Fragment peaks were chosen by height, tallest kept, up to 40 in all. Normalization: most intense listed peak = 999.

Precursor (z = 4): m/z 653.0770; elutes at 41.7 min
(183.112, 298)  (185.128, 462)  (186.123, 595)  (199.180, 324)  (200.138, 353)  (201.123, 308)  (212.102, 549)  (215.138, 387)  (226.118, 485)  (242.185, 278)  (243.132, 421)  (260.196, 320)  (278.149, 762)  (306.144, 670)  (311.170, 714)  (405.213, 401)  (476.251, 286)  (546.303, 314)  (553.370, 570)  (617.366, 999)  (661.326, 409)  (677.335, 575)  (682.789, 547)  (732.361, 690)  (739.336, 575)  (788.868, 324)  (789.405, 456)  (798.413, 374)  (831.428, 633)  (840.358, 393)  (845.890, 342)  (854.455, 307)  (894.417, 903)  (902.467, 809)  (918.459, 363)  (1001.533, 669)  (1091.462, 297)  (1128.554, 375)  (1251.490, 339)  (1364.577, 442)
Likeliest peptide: M[Oxidation]C[Carbamidomethyl]GVDHIHAGTVVGKLEGDPLM[Oxidation]IK
Estimated confidence: about even
Competing matches: none
Neutral mass: 2608.279 Da
Fragment ions: y(5) at 617.366, y(5)-CH4SO at 553.370, y(7) at 789.405, y(8) at 918.459, y(2) at 260.196, y(2)-H2O at 242.185

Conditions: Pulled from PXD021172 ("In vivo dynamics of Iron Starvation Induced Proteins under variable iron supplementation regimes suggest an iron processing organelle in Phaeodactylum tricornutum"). The origin of the sample is Phaeodactylum tricornutum. Sample details: material: cells. Enzyme used for proteolysis: trypsin. Measured on Q Exactive Plus.